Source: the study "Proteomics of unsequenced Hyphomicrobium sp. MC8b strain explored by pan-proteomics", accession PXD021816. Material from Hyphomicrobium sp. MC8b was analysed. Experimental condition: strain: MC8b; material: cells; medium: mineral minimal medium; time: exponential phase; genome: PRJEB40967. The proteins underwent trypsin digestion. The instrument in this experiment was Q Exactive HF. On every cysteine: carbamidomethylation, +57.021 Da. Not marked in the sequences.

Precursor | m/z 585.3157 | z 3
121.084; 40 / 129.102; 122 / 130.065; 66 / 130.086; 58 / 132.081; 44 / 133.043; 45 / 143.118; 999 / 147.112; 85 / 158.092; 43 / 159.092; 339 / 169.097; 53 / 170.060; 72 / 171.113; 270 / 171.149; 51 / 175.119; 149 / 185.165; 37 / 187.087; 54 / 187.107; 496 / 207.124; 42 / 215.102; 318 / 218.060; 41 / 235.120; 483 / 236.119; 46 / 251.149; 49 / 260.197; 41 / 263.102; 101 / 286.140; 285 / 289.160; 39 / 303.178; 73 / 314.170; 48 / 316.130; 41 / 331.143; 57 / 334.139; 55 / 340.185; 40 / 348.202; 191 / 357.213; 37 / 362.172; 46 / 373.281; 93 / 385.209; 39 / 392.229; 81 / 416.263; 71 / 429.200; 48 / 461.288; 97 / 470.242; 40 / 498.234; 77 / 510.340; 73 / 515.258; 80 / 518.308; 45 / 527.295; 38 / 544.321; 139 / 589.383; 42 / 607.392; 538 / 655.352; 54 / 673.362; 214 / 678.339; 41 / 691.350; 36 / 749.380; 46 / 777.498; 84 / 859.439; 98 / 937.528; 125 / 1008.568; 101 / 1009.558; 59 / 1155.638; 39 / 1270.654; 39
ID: GIDVVDFACGIPHLLK (prob. 0.99)
Chemical formula: C80H128N20O22S
Calculated mass: 1752.9233 Da
Error: +1.1 ppm
Intensity explained: 48%
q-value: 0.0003
From protein: methylmalonate-semialdehyde dehydrogenase (CoA acylating) (SAMN04488557_1916, A0A1I7NF76)
Residues the ladder does not order: G1-I2, G10-I11
Identified fragments:
y(1)-H2O 129.10
y(1)-NH3 130.09
C(cam) immonium 133.04
a(2) 143.12
y(1) 147.11
b(2) 171.11
y(2) 260.20
b(3) 286.14
internal-DVV 314.17
internal-CGI 331.14
internal-DFA 334.14
internal-IPH 348.20
a(4) 357.21
internal-VDF 362.17
y(3) 373.28
b(4) 385.21
internal-DVVD 429.20
internal-IPHL 461.29
y(4) 510.34
y(5) 607.39
y(7) 777.50
y(8) 937.53
y(9) 1008.57
y(10) 1155.64
y(11) 1270.65